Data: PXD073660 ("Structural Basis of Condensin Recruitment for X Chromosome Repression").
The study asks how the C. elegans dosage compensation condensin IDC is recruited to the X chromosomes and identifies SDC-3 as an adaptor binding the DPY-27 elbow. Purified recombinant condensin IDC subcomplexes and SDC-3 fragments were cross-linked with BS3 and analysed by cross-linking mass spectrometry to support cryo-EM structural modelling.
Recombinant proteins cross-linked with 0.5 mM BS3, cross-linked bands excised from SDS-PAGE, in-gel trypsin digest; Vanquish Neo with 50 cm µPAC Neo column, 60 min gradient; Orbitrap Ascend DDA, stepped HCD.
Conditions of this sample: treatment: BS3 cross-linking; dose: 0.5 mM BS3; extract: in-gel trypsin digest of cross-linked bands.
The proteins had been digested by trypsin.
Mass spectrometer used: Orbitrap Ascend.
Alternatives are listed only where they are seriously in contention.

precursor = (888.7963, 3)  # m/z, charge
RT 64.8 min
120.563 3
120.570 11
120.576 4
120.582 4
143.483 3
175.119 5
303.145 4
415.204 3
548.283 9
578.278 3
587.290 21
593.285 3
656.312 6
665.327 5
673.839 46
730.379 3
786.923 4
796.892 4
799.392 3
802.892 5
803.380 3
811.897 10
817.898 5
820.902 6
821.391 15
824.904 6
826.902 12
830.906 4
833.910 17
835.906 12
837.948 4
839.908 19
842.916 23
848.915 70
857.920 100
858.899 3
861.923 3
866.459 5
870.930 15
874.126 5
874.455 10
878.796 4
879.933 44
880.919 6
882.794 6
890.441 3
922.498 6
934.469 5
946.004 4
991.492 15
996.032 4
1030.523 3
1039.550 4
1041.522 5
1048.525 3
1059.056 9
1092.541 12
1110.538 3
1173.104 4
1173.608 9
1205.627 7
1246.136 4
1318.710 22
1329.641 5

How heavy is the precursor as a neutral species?
In daltons, 2663.367, from (m/z − 1.00728) × 3.

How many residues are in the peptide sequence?
24 residues.

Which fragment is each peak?
175.119 = y1; 303.145 = b2-NH3; 415.204 = y4-H2O; 548.283 = b4; 587.290 = y6; 656.312 = y7-H2O; 665.327 = b11-NH3²⁺; 673.839 = b11²⁺; 730.379 = b12²⁺; 786.923 = b13²⁺; 803.380 = y8-H2O; 821.391 = y8; 882.794 = precursor-H2O³⁺; 922.498 = b16²⁺; 934.469 = y9; 946.004 = y18²⁺; 991.492 = y10; 996.032 = b17²⁺; 1039.550 = b18²⁺; 1059.056 = y20²⁺; 1092.541 = y11; 1173.104 = y22²⁺; 1173.608 = y22²⁺ M+1; 1205.627 = y12; 1318.710 = y13; 1329.641 = b11-NH3

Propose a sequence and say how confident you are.
1) YRVEPERSITDILTGLFSPGSGNR [99%]

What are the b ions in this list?
b4, b11, b12, b13, b16, b17 and b18.

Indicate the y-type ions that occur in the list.
y1, y6, y8, y9, y10, y11, y12, y13, y18, y20 and y22.

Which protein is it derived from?
Condensin complex subunit 1 (dpy-28, Q9U2M1), residues 563 to 586.

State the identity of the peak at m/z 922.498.
m/z 922.498 corresponds to b16²⁺, i.e. the first 16 residues (YRVEPERSITDILTGL), charge 2+.